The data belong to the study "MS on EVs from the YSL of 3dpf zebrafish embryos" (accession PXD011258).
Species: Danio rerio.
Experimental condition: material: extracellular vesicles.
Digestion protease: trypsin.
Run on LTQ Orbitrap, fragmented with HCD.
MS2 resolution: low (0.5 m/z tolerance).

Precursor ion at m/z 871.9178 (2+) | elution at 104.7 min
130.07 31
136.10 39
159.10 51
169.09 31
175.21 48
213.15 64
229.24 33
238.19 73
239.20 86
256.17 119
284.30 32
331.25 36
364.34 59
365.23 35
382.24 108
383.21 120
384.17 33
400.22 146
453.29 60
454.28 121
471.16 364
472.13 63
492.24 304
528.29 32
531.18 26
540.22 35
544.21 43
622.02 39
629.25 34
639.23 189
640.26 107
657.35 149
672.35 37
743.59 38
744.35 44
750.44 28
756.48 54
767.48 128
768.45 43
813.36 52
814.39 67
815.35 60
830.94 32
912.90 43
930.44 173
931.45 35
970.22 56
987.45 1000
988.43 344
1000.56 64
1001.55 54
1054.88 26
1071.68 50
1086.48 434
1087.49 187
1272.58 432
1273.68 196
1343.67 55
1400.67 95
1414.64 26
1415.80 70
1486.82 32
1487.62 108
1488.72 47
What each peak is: 175.21: y1 | 492.24: y4 | 767.48: y6 | 930.44: y7 | 987.45: y8 | 1086.48: y9 | 1272.58: y10 | 1343.67: y11 | 672.35: y11 2+ | 1400.67: y12 | 1487.62: y13 | 744.35: y13 2+ | 256.17: b2 | 400.22: b4 | 471.16: b5 | 657.35: b6 | 756.48: b7 | 813.36: b8 | 750.44: y6-NH3 | 238.19: b2-H2O | 239.20: b2-NH3 | 382.24: b4-H2O | 383.21: b4-NH3 | 453.29: b5-H2O | 454.28: b5-NH3 | 629.25: a6 | 639.23: b6-H2O or y5 | 136.10: imm(Y) | 159.10: imm(W) | 384.17: b4-NH3 isotope | 472.13: b5 isotope | 768.45: y6 isotope | 931.45: y7 isotope | 988.43: y8 isotope | 1273.68: y10 isotope | 1488.72: y13 isotope
Match: (+42.01)-VNSGAWVGYQFPGYR
Conf.: moderate, 65%